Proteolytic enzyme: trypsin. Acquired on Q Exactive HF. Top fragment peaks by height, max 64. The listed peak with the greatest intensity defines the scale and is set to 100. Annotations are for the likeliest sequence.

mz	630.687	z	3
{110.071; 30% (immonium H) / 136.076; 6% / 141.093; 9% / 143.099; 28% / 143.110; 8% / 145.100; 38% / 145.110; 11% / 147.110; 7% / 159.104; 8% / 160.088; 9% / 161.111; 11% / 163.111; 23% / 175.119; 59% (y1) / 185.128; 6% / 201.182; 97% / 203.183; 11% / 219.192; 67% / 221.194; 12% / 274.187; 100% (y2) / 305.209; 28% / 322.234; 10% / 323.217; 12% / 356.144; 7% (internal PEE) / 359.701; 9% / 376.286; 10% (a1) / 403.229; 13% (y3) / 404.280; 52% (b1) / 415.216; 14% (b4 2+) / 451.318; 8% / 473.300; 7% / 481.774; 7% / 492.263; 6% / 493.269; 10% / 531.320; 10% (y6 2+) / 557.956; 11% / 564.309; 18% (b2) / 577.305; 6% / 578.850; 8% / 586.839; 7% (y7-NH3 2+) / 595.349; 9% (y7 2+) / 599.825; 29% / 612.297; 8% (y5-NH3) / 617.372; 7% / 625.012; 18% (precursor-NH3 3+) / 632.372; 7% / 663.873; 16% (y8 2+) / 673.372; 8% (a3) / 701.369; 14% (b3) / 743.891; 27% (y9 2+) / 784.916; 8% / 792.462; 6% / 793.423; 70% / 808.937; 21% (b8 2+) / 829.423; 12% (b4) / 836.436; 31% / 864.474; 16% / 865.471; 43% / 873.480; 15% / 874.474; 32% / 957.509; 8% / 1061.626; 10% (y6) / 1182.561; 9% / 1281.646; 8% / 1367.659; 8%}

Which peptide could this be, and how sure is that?
[iTRAQ8plex]-VC[Carbamidomethyl]HQK[iTRAQ8plex]PEEVR (99%)

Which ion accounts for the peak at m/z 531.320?
Ion: y6 2+. m/z: 531.320. Corresponds to the last 6 residues (KPEEVR), charge 2+.

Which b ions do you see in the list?
b1, b2, b3, b4 and b8.